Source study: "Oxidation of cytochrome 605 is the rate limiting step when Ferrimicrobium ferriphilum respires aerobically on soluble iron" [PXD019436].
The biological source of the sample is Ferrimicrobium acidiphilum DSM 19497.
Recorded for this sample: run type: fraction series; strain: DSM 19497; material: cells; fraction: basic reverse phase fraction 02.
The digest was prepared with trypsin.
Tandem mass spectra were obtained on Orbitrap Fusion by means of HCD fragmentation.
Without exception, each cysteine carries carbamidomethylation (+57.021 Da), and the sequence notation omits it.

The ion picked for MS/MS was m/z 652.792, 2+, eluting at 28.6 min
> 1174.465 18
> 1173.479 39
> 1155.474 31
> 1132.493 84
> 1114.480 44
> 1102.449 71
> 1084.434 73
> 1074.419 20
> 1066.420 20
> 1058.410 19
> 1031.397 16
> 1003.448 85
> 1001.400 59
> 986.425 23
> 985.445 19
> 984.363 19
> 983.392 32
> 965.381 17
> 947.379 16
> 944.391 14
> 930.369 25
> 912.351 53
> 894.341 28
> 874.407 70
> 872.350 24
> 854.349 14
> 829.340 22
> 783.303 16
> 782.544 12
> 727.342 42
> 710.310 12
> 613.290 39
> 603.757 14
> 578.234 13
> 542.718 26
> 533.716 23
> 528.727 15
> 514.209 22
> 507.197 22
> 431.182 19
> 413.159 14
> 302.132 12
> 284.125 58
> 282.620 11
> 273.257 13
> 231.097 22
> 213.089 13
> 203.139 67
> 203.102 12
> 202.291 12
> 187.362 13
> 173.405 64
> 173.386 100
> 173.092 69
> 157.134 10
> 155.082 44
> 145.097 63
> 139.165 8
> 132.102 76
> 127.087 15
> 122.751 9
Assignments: y1+ 132.102 | a2+ 145.097 | b2-H2O+ 155.082 | b2+ 173.092 | internal TE-CO 203.102 | y2+ 203.139 | internal TE-H2O 213.089 | internal TE 231.097 | b3-H2O+ 284.125 | b3+ 302.132 | b4-H2O+ 413.159 | b4+ 431.182 | b10-H2O++ 542.718 | b5+ 578.234 | y6+ 613.290 | y7-NH3+ 710.310 | y7+ 727.342 | b7+ 829.340 | y8+ 874.407 | b8+ 944.391 | b9-H2O+ 983.392 | b9-NH3+ 984.363 | y9-H2O+ 985.445 | y9-NH3+ 986.425 | b9+ 1001.400 | y9+ 1003.448 | b10-H2O+ 1084.434 | b10+ 1102.449 | y10-H2O+ 1114.480 | y10+ 1132.493 | b11-H2O+ 1155.474 | b11+ 1173.479
Potential peptides:
#1 ATEEFNHDGTAL, probability 99%
Modified residues: none | Monoisotopic mass: 1303.5681 Da | Matched intensity: 66% | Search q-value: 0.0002 | From protein: LL-diaminopimelate aminotransferase (dapL, A0A0D8FVU1) | Location: 313-324 | Specificity: one end was not made by the enzyme | Residues whose order the peaks leave open: A1-T2